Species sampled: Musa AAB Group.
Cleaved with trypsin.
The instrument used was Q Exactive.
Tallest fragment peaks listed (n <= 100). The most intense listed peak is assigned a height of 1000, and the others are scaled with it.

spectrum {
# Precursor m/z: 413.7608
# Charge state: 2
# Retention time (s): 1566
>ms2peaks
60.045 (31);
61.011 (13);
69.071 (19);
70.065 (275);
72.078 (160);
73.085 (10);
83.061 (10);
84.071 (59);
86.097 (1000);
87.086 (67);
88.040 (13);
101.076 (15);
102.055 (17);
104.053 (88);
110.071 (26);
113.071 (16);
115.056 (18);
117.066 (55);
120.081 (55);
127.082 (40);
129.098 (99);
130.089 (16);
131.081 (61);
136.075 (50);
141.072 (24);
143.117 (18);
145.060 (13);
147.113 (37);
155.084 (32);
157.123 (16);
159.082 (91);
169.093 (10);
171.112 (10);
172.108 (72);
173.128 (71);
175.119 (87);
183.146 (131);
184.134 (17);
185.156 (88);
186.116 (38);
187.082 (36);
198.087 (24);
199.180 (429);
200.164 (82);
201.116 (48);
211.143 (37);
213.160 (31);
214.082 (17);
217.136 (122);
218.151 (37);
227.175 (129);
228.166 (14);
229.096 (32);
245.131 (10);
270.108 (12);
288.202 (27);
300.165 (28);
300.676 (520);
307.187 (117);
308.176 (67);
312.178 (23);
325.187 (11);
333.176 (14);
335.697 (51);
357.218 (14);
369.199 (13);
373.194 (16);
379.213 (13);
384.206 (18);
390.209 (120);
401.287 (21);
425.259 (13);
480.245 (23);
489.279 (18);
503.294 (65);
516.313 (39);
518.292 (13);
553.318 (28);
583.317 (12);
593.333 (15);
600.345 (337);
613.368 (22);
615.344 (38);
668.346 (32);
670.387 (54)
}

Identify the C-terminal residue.
R, that is, arginine.

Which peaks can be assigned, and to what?
mz,ion
175.119,y1 +R
390.209,y3 +NT
503.294,y4 +I
600.345,y5 +P
300.676,y5²⁺
357.218,y6²⁺ +L
227.175,b2 +IL
583.317,y5-NH3
199.180,a2
211.143,int(LP)
325.187,int(PIN)
70.065,Imm-P
86.097,Imm-L/I

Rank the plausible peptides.
ILPINTR, probability 0.95

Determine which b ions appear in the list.
b2.

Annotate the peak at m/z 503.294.
The ion y4 gives the peak at m/z 503.294; it corresponds to the last 4 residues (INTR), charge 1+.